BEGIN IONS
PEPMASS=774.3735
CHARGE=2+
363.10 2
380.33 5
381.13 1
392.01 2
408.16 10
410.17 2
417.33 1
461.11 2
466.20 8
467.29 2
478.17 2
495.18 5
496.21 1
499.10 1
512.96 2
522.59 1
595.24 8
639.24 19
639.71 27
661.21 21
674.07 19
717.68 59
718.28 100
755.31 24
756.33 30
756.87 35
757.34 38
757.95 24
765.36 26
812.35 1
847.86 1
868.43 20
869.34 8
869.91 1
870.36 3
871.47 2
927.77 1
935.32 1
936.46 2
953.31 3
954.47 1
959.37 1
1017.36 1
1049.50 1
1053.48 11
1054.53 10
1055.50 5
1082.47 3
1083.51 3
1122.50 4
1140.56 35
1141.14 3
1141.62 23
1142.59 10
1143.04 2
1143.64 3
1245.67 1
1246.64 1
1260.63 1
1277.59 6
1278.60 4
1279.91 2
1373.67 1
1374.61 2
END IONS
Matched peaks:
ion	m/z
y3	466.20
y4	595.24
y5	755.31
y6	868.43
y7	1053.48
y8	1140.56
y9	1277.59
y9++	639.71
b4	408.16
b5	495.18
b8	953.31
b9	1082.47
y8-H2O	1122.50
precursor-H2O++	765.36
b5 iso1	496.21
y6 iso1	869.34
b8 iso1	954.47
b9 iso1	1083.51
y9 iso1	1278.60
Top hit: GNVHSK(+57.02)LC(+57.02)EYQR (0.90)
Theoretical neutral mass: 1546.7311 Da
Precursor mass error: +0.9 ppm
Bonds covered: 7 of 11
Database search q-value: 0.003
Precursor neutral mass: 1546.732 Da

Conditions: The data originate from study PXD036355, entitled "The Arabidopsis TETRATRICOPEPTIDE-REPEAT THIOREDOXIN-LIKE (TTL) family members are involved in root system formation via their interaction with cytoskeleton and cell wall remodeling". The sample originates from Arabidopsis thaliana. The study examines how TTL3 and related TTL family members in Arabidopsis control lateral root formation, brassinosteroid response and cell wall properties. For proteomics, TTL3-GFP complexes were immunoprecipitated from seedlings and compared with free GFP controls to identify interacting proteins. Two-week-old seedlings expressing TTL3-GFP or free GFP; anti-GFP microbead immunoprecipitation, SDC elution, reduction/alkylation, SP3 digestion, C18 stage-tip desalting; 50 cm PepMap C18 nanoLC on Orbitrap Fusion with CID and HCD ion-trap MS/MS. Sample details: material: seedlings (2-week-old); extract: anti-GFP immunoprecipitate. Protease: trypsin. Data acquired on Orbitrap Fusion. MS2 resolution: low (0.5 m/z tolerance).